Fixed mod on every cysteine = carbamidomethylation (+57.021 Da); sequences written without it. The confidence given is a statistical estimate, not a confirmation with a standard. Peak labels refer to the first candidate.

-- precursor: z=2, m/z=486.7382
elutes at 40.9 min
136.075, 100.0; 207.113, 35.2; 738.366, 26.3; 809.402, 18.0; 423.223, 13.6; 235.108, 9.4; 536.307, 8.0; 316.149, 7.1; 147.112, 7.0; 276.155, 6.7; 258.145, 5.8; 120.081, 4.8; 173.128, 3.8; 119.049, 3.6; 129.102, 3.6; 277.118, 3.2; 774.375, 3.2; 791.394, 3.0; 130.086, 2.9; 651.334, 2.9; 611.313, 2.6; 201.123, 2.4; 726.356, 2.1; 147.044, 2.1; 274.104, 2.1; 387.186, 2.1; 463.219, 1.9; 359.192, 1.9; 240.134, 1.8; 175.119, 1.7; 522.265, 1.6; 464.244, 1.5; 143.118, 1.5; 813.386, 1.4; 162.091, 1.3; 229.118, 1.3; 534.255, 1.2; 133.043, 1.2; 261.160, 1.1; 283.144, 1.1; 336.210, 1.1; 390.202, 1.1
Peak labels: 120.081 Imm-F, 129.102 y_1-H2O, 130.086 y_1-NH3, 136.075 Imm-Y, 147.112 y_1, 201.123 internal DI-CO, 207.113 a_2, 229.118 internal DI, 235.108 b_2, 258.145 y_2-H2O, 261.160 internal IF, 274.104 internal ASD, 276.155 y_2, 277.118 internal FE, 316.149 internal SDI, 387.186 internal ASDI, 390.202 internal IFE, 423.223 y_3, 463.219 internal SDIF, 536.307 y_4, 651.334 y_5, 738.366 y_6, 791.394 y_7-H2O, 809.402 y_7
Top candidate: YASDIFEK (99%)
Modifications: none; Molecular formula: C45H65N9O15; Theoretical neutral mass: 971.4600 Da; Precursor mass error: +1.9 ppm; Share of listed intensity explained: 89%; Cleavages seen: 7 of 7

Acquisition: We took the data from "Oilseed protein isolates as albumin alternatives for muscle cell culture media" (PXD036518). Experimental condition: organism: Brassica napus; material: rapeseed protein isolate; extract: alkaline extraction, acid precipitation, soluble at pH 7.2, ultrafiltration 3 kDa. Proteolytic enzyme: trypsin. Acquisition: HCD on Orbitrap Exploris 480.